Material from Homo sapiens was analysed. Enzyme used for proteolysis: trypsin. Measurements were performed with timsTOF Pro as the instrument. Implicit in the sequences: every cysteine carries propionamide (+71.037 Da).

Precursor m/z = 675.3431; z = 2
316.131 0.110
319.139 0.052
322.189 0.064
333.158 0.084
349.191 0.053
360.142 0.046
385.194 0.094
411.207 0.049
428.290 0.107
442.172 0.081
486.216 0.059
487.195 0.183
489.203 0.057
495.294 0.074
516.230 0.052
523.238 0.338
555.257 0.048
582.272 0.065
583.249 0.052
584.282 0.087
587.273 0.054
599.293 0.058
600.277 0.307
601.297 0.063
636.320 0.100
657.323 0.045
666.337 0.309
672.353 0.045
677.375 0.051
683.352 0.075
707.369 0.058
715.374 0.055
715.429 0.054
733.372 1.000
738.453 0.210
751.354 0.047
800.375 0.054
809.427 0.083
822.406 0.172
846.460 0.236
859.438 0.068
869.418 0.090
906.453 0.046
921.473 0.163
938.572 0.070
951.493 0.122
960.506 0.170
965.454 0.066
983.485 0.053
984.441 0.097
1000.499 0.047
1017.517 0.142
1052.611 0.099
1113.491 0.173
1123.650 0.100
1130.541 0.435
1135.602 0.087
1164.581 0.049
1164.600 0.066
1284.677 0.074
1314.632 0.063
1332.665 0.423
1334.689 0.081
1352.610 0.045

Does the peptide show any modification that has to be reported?
No, nothing to report.

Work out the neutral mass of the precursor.
(m/z − 1.00728) × 2 = 1348.672 Da.

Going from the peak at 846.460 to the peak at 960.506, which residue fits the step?
Gap 114.046: asparagine (N), residue mass 114.043.

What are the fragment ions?
y3 +MAK 349.191
y4 +C 523.238
y5 +I 636.320
y6 +P 733.372
y7 +L 846.460
y8 +N 960.506
y9 +G 1017.517
y10 +F 1164.581
b3 +QGF 333.158
y9-NH3 1000.499
b3-NH3 316.131
b5-H2O 486.216
b5-NH3 487.195
b6-H2O 599.293
b6-NH3 600.277
b8-H2O 809.427
b9-H2O 983.485
precursor-H2O^2 666.337
int(FGN) 319.139
int(PIC) 385.194
int(PICM) 516.230
int(PICMA) 587.273

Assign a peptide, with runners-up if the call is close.
QGFGNLPICMAK
Conf.: secure

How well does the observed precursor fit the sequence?
The computed m/z is 675.3389; the error is therefore +6.3 ppm.

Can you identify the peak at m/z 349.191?
The ion observed at m/z 349.191 is y3. It represents the last 3 residues (MAK), charge 1+.

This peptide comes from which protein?
C-1-tetrahydrofolate synthase, cytoplasmic (MTHFD1, P11586), residues 855 to 866 (not unique: other genes encoding it, 1).